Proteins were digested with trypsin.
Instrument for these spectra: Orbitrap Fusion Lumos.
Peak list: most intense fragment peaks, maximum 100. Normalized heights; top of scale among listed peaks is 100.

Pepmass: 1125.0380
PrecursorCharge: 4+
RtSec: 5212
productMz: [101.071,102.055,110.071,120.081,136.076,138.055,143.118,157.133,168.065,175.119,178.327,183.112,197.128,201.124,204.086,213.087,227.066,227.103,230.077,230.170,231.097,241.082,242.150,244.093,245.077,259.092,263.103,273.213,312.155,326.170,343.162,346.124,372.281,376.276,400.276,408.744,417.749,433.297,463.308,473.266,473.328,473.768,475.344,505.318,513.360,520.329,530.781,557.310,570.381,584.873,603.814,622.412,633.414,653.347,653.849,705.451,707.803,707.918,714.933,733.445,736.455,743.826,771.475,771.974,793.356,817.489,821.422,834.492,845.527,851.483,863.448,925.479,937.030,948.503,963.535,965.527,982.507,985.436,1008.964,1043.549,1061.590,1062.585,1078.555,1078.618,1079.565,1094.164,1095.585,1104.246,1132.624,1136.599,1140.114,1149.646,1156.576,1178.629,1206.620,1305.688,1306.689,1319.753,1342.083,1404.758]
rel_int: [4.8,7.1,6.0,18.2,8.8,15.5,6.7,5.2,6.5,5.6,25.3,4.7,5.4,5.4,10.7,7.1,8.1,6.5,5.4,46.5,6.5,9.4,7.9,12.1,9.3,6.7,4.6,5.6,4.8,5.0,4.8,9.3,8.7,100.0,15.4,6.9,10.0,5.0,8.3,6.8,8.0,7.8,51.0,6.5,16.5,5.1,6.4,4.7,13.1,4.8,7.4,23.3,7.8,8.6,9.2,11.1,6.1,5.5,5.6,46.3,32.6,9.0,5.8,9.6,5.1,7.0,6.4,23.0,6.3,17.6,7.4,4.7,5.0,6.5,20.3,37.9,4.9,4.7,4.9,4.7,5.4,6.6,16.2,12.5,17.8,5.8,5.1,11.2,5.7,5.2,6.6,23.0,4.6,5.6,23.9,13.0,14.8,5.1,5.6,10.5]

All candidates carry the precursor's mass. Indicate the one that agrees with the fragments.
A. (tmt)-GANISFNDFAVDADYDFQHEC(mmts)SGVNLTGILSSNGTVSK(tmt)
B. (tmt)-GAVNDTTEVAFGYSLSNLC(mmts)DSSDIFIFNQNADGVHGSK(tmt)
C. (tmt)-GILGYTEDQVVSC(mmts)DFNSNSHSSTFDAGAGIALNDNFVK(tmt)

The answer is C. Ion types: b and y; matched: 4 for A, 3 for B and 19 for C.

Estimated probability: 0.99
Assignments: 101.07 = Imm-Q | 102.06 = Imm-E | 110.07 = Imm-H | 120.08 = Imm-F | 136.08 = Imm-Y | 213.09 = internal TE-H2O | 227.07 = internal ED-H2O | 230.08 = internal ND | 230.17 = intact tag | 231.10 = internal TE | 242.15 = internal AGI | 244.09 = internal DQ | 245.08 = internal ED | 263.10 = internal DF | 343.16 = internal DQV | 346.12 = internal TED | 372.28 = a2 | 376.28 = y1 | 400.28 = b2 | 475.34 = y2 | 513.36 = b3 | 570.38 = b4 | 622.41 = y3 | 705.45 = a5 | 733.45 = b5 | 736.46 = y4 | 834.49 = b6 | 851.48 = y5 | 948.50 = y6-NH3 | 963.54 = b7 | 965.53 = y6 | 1061.59 = y7-NH3 | 1062.59 = y7-NH3 13C | 1078.56 = b8 | 1078.62 = y7 | 1079.57 = b8 13C | 1132.62 = y8-NH3 | 1149.65 = y8 | 1178.63 = a9 | 1206.62 = b9 | 1305.69 = b10 | 1306.69 = b10 13C | 1319.75 = y10 | 1404.76 = b11